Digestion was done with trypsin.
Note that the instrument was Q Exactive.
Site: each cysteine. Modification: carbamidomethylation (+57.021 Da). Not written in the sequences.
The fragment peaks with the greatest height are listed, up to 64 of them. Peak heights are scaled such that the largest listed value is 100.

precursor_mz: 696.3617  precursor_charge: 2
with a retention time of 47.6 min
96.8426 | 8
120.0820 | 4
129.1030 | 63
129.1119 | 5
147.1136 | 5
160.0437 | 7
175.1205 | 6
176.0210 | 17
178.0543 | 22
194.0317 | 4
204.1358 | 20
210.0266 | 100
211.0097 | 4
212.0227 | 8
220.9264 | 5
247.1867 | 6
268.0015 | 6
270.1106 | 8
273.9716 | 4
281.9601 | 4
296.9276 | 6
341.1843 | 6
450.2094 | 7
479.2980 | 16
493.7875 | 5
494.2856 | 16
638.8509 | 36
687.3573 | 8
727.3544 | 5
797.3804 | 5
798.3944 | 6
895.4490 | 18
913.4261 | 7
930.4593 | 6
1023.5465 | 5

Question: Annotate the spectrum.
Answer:
y1 147.11
y2 204.14
y4 479.30
y8 895.45
y9 1023.55
y12²⁺ 638.85
b3 270.11
b7 727.35
b8 798.39
b9 913.43
y1-H2O 129.10
p-H2O²⁺ 687.36
imm F 120.08

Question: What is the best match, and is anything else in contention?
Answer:
1. DGPVKTEADFKGK (confidence 0.99)

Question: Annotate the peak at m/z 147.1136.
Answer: The identity of the m/z 147.1136 peak is y1: the last residue (K), charge 1+.

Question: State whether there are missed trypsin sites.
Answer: 2, on the C-terminal side of K5 and K11.